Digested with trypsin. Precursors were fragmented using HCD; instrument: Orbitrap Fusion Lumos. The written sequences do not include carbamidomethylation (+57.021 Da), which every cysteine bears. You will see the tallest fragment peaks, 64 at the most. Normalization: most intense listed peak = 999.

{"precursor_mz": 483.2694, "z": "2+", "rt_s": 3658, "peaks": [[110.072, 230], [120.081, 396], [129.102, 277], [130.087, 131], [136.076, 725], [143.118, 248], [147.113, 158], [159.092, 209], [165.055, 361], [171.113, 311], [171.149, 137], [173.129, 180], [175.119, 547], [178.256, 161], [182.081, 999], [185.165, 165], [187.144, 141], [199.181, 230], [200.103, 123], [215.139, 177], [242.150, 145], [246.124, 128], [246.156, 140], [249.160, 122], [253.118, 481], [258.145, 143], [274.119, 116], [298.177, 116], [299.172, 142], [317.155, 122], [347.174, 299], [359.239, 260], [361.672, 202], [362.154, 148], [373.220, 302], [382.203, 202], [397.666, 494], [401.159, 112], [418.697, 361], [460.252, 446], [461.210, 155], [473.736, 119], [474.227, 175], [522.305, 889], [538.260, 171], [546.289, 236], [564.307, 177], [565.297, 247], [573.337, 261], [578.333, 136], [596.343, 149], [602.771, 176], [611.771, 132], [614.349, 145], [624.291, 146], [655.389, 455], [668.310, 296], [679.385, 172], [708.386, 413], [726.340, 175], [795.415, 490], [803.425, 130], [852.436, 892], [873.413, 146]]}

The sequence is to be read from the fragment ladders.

Taking the precursor at m/z 483.2694 with its charge of 2+, we get a neutral mass of 964.524 Da.

The y-ion series, read from the C-terminus, with a start of 19.018 (water plus a proton):
y1 175.119: +156.101 = R
y2 246.156: +71.037 = A
y3 359.239: +113.083 = L/I
y4 522.305: +163.066 = Y
y5 708.386: +186.081 = W
y6 795.415: +87.029 = S
y7 852.436: +57.021 = G
The last y ion falls 113.10 short of MH+, which corresponds to L/I

Here is the b series, read from the N-terminus and starting from a proton (1.007):
b2 171.113: +170.106 = a mass that would fit A + V, or G + L/I
b3 258.145: +87.032 = S

Result: LGSWYLAR, 964.513 Da (calculated). Caveat: nothing in these steps tells L from I.

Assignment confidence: 0.90
Fragment annotation: 136.08 imm(Y), 143.12 a2, 159.09 imm(W), 171.11 b2, 175.12 y1, 246.16 y2, 258.15 b3, 359.24 y3, 522.31 y4, 708.39 y5, 795.42 y6, 852.44 y7